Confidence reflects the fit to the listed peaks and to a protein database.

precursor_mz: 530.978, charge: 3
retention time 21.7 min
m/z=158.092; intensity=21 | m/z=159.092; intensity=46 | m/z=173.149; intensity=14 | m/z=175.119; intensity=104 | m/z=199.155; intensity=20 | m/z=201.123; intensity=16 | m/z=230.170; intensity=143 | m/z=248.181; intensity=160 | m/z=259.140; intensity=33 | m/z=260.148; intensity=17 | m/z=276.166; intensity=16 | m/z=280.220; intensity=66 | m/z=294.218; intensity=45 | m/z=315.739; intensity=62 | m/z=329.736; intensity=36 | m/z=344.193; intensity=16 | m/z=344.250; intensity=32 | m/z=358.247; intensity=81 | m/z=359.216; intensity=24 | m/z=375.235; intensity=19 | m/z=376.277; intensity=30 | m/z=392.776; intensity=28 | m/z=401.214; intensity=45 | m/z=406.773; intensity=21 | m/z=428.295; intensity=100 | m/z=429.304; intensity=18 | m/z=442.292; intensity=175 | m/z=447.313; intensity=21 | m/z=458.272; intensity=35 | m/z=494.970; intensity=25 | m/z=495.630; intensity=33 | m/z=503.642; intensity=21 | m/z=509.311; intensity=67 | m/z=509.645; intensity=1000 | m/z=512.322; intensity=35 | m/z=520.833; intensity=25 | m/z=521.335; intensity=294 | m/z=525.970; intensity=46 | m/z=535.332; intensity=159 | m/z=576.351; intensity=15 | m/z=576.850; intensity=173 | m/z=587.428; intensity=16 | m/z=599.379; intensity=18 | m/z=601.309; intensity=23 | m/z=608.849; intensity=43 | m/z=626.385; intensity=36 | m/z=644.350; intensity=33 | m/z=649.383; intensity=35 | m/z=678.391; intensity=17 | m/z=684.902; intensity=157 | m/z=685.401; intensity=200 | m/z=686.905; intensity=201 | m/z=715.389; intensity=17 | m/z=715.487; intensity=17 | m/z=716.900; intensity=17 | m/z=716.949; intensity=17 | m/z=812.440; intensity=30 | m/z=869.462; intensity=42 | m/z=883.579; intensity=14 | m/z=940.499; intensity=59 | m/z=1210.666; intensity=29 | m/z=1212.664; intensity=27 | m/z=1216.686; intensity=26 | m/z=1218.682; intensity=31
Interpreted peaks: y1-NH3 = 158.092; imm W = 159.092; y1 = 175.119; cleaved tag = 230.170; y2-NH3 = 259.140; y2 = 276.166; b1(2+) = 294.218; b2(2+) = 329.736; b3(2+) = 358.247; y3 = 375.235; b4(2+) = 406.773; b5(2+) = 442.292; y4-CH4SO = 458.272; parent-CH4SO(3+) = 509.645; b6(2+) = 535.332; b1 = 587.428; b7(2+) = 608.849; y5-CH4SO = 644.350; b8-H2O(2+) = 649.383; y6-CH4SO = 715.389; b3 = 715.487; y7-CH4SO = 812.440; y8-CH4SO = 869.462; b5 = 883.579; y9-CH4SO = 940.499; b7 = 1216.686
What it could be: {"(tmt)-K(tmt)AGPAWM(ox)VTR": 0.99}
Modified residues: a TMT 6/10/11-plex tag on the N-terminus, a TMT 6/10/11-plex tag on K1 and oxidation on M7; Elemental formula: C66[13C]8H121N17[15N]2O17S; Monoisotopic mass: 1589.9118 Da; Cleavages seen: 9 of 9; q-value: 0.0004; Protein's organism: Rattus norvegicus; Observed mass: 1589.912 Da; Order not fixed by the main ion series: none

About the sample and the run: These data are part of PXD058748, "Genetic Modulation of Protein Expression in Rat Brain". This one is from Rattus norvegicus. Recorded for this sample: material: whole brain. Digestion enzyme: trypsin. Spectra from Orbitrap Fusion, fragmentation method HCD.